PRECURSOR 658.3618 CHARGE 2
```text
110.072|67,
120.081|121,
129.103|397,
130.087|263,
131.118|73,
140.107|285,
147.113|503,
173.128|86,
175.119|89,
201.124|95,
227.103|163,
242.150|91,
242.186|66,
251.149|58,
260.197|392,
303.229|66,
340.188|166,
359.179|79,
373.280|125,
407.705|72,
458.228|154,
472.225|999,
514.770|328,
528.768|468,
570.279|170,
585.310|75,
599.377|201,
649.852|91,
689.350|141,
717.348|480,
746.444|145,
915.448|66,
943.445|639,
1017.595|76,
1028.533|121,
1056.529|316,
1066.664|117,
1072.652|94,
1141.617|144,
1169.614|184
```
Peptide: FREHFPEILK (99%)
Calculated mass: 1314.7085 Da
Explained intensity: 80%
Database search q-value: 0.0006
Observed mass: 1314.709 Da
Order not shown by the fragments: F1-H4
Ion assignments: 110.07 = imm H | 120.08 = imm F | 129.10 = y1-H2O+ | 130.09 = y1-NH3+ | 147.11 = y1+ | 227.10 = int(PE) | 242.19 = y2-H2O+ | 260.20 = y2+ | 340.19 = int(PEI) | 359.18 = b5++ | 373.28 = y3+ | 407.71 = b6++ | 472.23 = b7++ | 528.77 = b8++ | 570.28 = b4+ | 585.31 = b9++ | 599.38 = y5+ | 649.85 = precursor-NH3++ | 689.35 = a5+ | 717.35 = b5+ | 746.44 = y6+ | 915.45 = a7+ | 943.45 = b7+ | 1028.53 = a8+ | 1056.53 = b8+ | 1141.62 = a9+ | 1169.61 = b9+

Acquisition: The sample analysed here came from Homo sapiens. The study asks how pediatric glioma histone H3.3 mutations (K27M, G34R, G34V) affect histone modifications alongside aberrant DNA repair. U2OS cells expressing SNAP-tagged wild-type or mutant H3.3 were extracted, and histone bands were profiled for post-translational modifications by label-free LC-MS/MS, with solvent blanks included. Proteolysis: trypsin. Instrument = Q Exactive HF; fragmentation = HCD.